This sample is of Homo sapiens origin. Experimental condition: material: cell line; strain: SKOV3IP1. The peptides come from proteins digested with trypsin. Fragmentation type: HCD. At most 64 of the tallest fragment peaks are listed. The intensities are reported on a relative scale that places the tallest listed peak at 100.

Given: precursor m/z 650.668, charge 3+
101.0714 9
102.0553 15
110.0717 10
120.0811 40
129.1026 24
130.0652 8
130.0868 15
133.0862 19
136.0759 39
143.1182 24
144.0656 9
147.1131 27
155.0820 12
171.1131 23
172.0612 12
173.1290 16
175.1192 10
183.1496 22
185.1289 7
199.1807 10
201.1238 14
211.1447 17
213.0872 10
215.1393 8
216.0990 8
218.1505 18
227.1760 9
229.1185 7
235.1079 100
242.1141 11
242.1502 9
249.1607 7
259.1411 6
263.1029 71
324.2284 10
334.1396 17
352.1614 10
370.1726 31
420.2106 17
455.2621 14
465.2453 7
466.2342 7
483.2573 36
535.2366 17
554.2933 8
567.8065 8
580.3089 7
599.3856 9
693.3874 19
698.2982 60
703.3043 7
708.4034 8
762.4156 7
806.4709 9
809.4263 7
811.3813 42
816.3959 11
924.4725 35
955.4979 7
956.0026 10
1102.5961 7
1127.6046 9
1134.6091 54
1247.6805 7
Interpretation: DFAPGSQLPILLYDSDAK
Match confidence: confident
Alternative assignments: none
Modified residues: none
Chemical formula: C89H136N20O29
Monoisotopic mass: 1948.9782 Da
From protein: Chloride intracellular channel protein 3 (CLIC3, O95833)
Observed mass: 1948.982 Da
Residues the ladder does not order: D1-F2, P4-Q7, P9-I10, S15-D16
Matched peaks: 235.1079 a2 | 263.1029 b2 | 698.2982 y6 | 1134.6091 y10 | 811.3813 y7 | 120.0811 imm(F) | 136.0759 imm(Y) | 483.2573 PGSQL internal | 924.4725 y8 | 370.1726 PGSQ internal | 147.1131 y1 | 129.1026 y1-H2O | 183.1496 LP-CO internal | 218.1505 y2 | 211.1447 LP internal | 535.2366 y5 | 334.1396 b3 | 420.2106 y4 | 130.0868 y1-NH3 | 201.1238 y2-NH3 | 155.0820 PG internal | 816.3959 b8 | 242.1141 PGS internal | 324.2284 LPI internal | 199.1807 IL-CO internal | 101.0714 imm(Q) | 242.1502 QL internal | 227.1760 IL internal | 216.0990 SQ internal | 567.8065 y10^2 | 1247.6805 y11 | 703.3043 b7 | 580.3089 PGSQLP internal